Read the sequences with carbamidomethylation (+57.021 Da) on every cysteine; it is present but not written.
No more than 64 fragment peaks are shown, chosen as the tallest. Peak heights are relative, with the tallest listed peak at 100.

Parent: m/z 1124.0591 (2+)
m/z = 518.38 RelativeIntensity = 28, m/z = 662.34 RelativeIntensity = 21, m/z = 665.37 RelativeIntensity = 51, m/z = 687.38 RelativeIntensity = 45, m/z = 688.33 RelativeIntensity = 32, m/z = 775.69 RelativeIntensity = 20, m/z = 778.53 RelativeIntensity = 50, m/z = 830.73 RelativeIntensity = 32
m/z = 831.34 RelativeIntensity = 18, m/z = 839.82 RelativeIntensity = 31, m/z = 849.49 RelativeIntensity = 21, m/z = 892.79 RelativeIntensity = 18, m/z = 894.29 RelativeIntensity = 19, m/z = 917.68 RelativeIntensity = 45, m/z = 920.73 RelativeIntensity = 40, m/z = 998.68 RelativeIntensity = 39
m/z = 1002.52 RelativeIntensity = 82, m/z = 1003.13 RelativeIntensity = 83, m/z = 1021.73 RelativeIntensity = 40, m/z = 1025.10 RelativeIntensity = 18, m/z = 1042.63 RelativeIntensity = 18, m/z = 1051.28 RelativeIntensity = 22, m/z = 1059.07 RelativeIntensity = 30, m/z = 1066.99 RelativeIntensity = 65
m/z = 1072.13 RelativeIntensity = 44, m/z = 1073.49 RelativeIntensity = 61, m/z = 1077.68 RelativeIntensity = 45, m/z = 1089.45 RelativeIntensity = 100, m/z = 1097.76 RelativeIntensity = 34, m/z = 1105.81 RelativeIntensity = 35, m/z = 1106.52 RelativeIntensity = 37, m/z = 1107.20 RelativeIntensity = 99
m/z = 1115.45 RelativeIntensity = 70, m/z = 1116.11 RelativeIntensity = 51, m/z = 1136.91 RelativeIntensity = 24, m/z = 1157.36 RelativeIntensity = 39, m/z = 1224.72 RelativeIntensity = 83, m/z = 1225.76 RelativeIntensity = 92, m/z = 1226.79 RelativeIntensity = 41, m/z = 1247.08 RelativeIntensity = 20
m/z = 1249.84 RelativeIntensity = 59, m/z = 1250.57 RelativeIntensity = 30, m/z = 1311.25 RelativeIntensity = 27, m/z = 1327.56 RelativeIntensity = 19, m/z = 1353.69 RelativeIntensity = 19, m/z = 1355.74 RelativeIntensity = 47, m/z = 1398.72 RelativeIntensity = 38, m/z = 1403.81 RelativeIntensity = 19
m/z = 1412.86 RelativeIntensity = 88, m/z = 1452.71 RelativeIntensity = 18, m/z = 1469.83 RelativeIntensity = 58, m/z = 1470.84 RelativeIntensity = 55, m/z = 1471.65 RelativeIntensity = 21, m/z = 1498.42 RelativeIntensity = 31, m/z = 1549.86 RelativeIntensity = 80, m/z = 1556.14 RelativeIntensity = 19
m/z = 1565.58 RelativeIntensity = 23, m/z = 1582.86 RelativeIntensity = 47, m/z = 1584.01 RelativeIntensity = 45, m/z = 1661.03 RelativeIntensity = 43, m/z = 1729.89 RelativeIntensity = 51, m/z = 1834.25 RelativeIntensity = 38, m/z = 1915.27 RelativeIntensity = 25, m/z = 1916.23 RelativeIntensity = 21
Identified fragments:
y13: 1412.86
y19 2+: 1002.52
y14: 1549.86
parent-H2O 2+: 1115.45
y12: 1249.84
b14: 1469.83
b14 isotope: 1470.84
b16: 1729.89
y6: 665.37
y7: 778.53
b15: 1582.86
y17 2+: 917.68
b15 isotope: 1584.01
y9: 920.73
b9: 998.68
b13: 1398.72
y15 2+: 839.82
y5: 518.38
b20 2+: 1051.28
y8: 849.49
y14 2+: 775.69
b12: 1327.56
b17 2+: 894.29
b14-NH3: 1452.71
ID: NEGIGVQHYNSQAALFGQSVK - near certain, 99%
Calculated monoisotopic mass: 2246.1080 Da
Backbone bonds with an ion: 13 of 20
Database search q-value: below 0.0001
Stretches of unproven order: N1-E2, G3-I4, G5-V6, N10-Q12, Q18-V20

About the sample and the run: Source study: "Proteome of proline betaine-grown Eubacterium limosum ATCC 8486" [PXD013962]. The sample material stems from Eubacterium limosum. Sample conditions: strain: ATCC 8486; material: cells; medium: defined medium with 50 mM proline betaine; treatment: growth substrate proline betaine. Proteolysis was carried out with trypsin. Instrument for these spectra: Orbitrap Fusion. The fragment scans are low resolution (about ±0.5 m/z).